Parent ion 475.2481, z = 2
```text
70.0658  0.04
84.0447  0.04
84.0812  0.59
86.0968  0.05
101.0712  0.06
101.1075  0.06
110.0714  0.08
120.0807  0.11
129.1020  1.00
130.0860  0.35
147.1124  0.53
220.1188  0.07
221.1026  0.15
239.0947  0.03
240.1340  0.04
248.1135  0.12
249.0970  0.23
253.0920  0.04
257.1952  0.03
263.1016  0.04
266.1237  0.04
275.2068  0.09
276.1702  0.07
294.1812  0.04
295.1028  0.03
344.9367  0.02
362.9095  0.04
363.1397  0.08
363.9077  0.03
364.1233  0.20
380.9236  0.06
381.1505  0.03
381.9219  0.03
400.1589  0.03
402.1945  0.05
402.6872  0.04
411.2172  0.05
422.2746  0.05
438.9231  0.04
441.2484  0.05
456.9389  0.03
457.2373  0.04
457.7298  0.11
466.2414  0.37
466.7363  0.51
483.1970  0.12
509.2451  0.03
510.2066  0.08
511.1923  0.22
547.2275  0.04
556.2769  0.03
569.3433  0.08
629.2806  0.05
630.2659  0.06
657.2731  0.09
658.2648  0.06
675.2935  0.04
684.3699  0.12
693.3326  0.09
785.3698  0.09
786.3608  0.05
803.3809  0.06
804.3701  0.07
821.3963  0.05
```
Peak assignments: 147.1124 y1 +K, 294.1812 y2 +F, 441.2484 y3 +F, 556.2769 y4 +D, 693.3326 y5 +H, 821.3963 y6 +Q, 509.2451 b4, 803.3809 b6 +FF, 402.1945 b6^2, 129.1020 y1-18, 130.0860 y1-17, 276.1702 y2-18, 804.3701 y6-17, 402.6872 y6-17^2, 240.1340 b2-17, 785.3698 b6-18, 786.3608 b6-17, 101.1075 a1, 466.2414 prec-18^2, 466.7363 prec-17^2, 381.1505 internal QHD, 400.1589 internal HDF, 547.2275 internal HDFF, 84.0447 Imm-Q-17, 84.0812 Imm-K-17, 101.0712 Imm-Q, 110.0714 Imm-H, 120.0807 Imm-F
Proposed peptide: KQHDFFK
Confidence in the match: 99%
Modifications: none
Molecular formula: C45H64N12O11
Theoretical neutral mass: 948.4818 Da
Precursor error: -0.1 ppm
Bond coverage: 6 of 6
Source protein: Green fluorescent protein (GFP, P42212)
Taxon: Aequorea victoria

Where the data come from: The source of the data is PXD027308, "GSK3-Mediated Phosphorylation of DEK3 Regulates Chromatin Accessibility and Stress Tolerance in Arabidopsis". The sample was obtained from Arabidopsis thaliana. The study asks how GSK3 (ASKβ/AtSK31)-mediated phosphorylation of the chromatin protein DEK3 at T313 changes nuclear DEK3 protein complexes in Arabidopsis. GFP immunoprecipitations from cross-linked nuclear extracts of seedlings expressing wild-type DEK3-GFP, phospho-null T313A or phospho-mimic T313D DEK3-GFP were compared with untagged Col-0 controls, in three batches. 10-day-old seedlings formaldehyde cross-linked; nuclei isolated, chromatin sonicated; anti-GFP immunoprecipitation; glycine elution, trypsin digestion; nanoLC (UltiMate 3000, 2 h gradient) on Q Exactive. Sample conditions: material: seedling nuclei; time: 10 days old; genotype: DEK3 T313D-GFP (phospho-mimic); treatment: GFP immunoprecipitation; extract: anti-GFP pull-down of cross-linked nuclear extract. Digestion: trypsin. How were the spectra acquired? On Q Exactive, using HCD.